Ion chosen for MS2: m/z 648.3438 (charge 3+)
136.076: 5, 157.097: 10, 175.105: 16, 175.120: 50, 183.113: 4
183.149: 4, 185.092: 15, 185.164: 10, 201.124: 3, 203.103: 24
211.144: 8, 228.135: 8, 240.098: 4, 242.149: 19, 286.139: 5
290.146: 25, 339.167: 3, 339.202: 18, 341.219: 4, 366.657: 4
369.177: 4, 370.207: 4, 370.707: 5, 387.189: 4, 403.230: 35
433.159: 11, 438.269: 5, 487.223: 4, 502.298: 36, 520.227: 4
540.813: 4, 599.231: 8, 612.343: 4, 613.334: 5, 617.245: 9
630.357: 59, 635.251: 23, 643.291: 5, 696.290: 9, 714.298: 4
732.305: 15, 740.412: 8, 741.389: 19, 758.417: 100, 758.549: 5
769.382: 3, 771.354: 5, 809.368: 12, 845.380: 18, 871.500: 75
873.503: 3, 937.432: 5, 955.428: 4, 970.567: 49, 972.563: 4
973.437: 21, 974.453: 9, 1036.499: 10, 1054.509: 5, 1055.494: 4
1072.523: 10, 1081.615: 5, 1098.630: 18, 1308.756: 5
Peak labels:
  175.12 y1
  183.15 internal PL-28
  185.09 b2-18
  203.10 b2
  211.14 internal PL
  228.14 internal QV
  242.15 internal LQ
  286.14 b3-18
  290.15 y2
  339.20 internal PLQ
  341.22 internal LQV
  370.21 internal LQQ
  370.71 y6-18^2
  387.19 b4-18
  403.23 y3
  433.16 internal TTDD
  438.27 internal PLQV
  502.30 y4
  520.23 b5
  540.81 y9-18^2
  612.34 y5-18
  613.33 y5-17
  617.25 b6-18
  630.36 y5
  635.25 b6
  714.30 b7-18
  732.31 b7
  740.41 y6-18
  741.39 y6-17
  758.42 y6
  871.50 y7
  955.43 b9-18
  970.57 y8
  1054.51 b10-18
  1055.49 b10-17
  1072.52 b10
  1098.63 y9
  1308.76 y11
First choice: TTTTDDPLQVLQQVLDR 99%
Modifications: none
Formula: C82H139N23O31
Intensity explained: 79%
Bond coverage: 13 of 16
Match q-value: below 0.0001
Precursor neutral mass: 1942.010 Da
Stretches of unproven order: T3-D5

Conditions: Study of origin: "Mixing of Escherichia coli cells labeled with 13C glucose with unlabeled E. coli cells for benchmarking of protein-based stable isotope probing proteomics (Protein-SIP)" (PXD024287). Species: Escherichia coli. Experimental condition: strain: K-12; material: cell pellet; medium: M9 minimal medium with glucose. Proteins were digested with trypsin. The instrument was Q Exactive Plus, and the fragmentation method was HCD.